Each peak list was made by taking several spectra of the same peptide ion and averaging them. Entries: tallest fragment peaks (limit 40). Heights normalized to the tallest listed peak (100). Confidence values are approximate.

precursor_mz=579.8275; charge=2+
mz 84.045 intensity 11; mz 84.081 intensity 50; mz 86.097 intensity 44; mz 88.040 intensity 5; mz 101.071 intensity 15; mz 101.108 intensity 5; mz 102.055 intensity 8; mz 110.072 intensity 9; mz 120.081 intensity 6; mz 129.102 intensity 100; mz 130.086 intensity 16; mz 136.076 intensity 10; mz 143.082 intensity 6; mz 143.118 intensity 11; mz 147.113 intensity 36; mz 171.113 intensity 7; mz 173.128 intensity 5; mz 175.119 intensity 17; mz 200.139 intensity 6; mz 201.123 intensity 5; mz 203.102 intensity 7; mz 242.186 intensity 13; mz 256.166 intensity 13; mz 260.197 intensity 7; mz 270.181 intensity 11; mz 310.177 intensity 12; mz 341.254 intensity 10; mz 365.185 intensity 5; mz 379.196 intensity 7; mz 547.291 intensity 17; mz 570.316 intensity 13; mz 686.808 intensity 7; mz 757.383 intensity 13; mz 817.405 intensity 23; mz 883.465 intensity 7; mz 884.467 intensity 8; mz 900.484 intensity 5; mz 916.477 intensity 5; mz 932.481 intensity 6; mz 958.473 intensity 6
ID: KAGNVAADGV[Oxidation]IK - fairly high
Modifications: oxidation on V10 | Share of listed intensity explained: 54% | Bond coverage: 4 of 11 | Organism: Escherichia coli | Order not fixed by the main ion series: K1-A2, G3-A7, D8-V10
What each peak is: 147.113 y1; 260.197 y2; 547.291 y5; 200.139 b2; 129.102 y1-H2O; 130.086 y1-NH3; 242.186 y2-H2O; 884.467 y9-H2O; 101.108 a1; 84.081 K-NH3 immonium; 86.097 L/I immonium; 88.040 D immonium

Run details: organism=Escherichia coli. Fragmentation: HCD.